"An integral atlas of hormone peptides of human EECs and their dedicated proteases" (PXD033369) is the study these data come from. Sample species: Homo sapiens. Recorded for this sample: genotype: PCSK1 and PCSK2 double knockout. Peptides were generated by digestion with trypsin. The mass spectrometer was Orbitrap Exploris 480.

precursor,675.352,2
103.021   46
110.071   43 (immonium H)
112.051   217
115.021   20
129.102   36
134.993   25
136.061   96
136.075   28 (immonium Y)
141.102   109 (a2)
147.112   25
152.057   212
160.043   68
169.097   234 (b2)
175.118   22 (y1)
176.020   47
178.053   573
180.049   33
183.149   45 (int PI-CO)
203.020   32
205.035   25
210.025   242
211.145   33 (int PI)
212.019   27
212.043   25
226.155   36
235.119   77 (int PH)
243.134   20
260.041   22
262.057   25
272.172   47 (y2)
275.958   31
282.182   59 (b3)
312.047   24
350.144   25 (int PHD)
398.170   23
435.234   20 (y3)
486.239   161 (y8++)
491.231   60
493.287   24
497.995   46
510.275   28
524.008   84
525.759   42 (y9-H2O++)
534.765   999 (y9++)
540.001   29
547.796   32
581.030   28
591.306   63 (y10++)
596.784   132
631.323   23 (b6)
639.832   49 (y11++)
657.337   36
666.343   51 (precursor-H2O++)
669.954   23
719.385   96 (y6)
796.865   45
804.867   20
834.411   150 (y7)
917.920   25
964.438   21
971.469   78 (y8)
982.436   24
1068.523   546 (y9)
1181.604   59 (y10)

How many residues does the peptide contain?
Number of residues: 12.

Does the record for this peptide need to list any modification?
No.

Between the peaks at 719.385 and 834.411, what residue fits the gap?
gap=115.026; residue=aspartate (D); residue mass=115.027

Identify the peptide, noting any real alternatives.
APIPHDGNLYPR (99%)

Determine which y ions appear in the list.
y1, y2, y3, y6, y7, y8, y9, y10 and y11.

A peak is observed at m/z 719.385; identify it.
That's y6 at m/z 719.385, in other words the last 6 residues (GNLYPR), charge 1+.